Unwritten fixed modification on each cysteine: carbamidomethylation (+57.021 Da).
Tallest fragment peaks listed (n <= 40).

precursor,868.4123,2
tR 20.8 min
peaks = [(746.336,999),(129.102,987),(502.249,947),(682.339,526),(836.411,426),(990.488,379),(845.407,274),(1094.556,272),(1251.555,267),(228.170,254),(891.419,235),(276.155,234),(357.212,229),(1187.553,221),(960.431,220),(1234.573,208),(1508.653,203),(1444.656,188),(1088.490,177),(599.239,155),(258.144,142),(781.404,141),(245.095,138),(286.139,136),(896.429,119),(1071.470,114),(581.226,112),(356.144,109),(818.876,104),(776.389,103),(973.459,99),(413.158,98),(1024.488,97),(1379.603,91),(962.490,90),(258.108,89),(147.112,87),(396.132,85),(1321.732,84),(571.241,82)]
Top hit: VKEQYQDVPM(ox)PEEK
Confidence in the match: almost certain
Modified residues: oxidation on M10; Elemental formula: C75H118N18O27S; Theoretical neutral mass: 1734.8135 Da; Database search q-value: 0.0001; Species: Homo sapiens; Order taken from the database: P9-M10, P11-E12
Peaks accounted for:
| m/z | ion |
|---|---|
| 129.10 | y1-H2O+ |
| 147.11 | y1+ |
| 228.17 | b2+ |
| 245.10 | int. PM(ox) |
| 258.11 | int. EQ |
| 258.14 | y2-H2O+ |
| 276.16 | y2+ |
| 356.14 | int. PEE |
| 357.21 | b3+ |
| 502.25 | y4+ |
| 682.34 | y6-CH4SO+ |
| 746.34 | y6+ |
| 776.39 | b6+ |
| 781.40 | y7-CH4SO+ |
| 818.88 | y13++ |
| 836.41 | prec-CH4SO++ |
| 845.41 | y7+ |
| 891.42 | b7+ |
| 896.43 | y8-CH4SO+ |
| 960.43 | y8+ |
| 962.49 | a8+ |
| 973.46 | b8-NH3+ |
| 990.49 | b8+ |
| 1024.49 | y9-CH4SO+ |
| 1071.47 | y9-NH3+ |
| 1088.49 | y9+ |
| 1187.55 | y10-CH4SO+ |
| 1234.57 | b10+ |
| 1251.56 | y10+ |
| 1379.60 | y11+ |
| 1444.66 | y12-CH4SO+ |
| 1508.65 | y12+ |

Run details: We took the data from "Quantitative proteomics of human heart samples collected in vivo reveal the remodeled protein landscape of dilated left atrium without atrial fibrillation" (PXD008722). Species of origin: Homo sapiens. Conditions of this sample: material: right atrium biopsy; clinical group: mitral valve regurgitation; fraction: 2. The protease here was trypsin. The measurements used Q Exactive as the mass spectrometer and HCD for fragmentation.